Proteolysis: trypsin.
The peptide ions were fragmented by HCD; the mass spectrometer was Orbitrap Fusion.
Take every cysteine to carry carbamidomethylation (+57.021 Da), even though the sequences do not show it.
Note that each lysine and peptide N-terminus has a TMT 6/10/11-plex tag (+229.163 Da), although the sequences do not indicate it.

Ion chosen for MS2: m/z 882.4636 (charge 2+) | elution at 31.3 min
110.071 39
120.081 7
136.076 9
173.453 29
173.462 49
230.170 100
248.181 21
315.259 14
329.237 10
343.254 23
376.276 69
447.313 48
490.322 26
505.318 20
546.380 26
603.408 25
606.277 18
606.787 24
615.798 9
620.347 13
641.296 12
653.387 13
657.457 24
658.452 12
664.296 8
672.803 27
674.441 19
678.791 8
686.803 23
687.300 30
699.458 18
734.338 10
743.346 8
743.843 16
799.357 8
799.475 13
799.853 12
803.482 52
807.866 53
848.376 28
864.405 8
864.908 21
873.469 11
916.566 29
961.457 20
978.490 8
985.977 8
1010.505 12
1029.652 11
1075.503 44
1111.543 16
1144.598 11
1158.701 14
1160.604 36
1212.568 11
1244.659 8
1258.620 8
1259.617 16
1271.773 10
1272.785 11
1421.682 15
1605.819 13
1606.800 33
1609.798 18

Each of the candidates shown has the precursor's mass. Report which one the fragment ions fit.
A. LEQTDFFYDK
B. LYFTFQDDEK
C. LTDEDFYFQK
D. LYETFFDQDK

B, LYFTFQDDEK. Ion matches (b and y): 3 for A, 11 for B, 3 for C and 4 for D.

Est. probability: 90%
Annotation: 376.28 [y1] | 505.32 [y2] | 620.35 [y3] | 1010.51 [y6] | 1111.54 [y7] | 1258.62 [y8] | 1421.68 [y9] | 343.25 [b1] | 653.39 [b3] | 1144.60 [b7] | 1259.62 [b8] | 315.26 [a1] | 873.47 [prec-H2O^2] | 120.08 [imm F] | 136.08 [imm Y] | 230.17 [tag ion]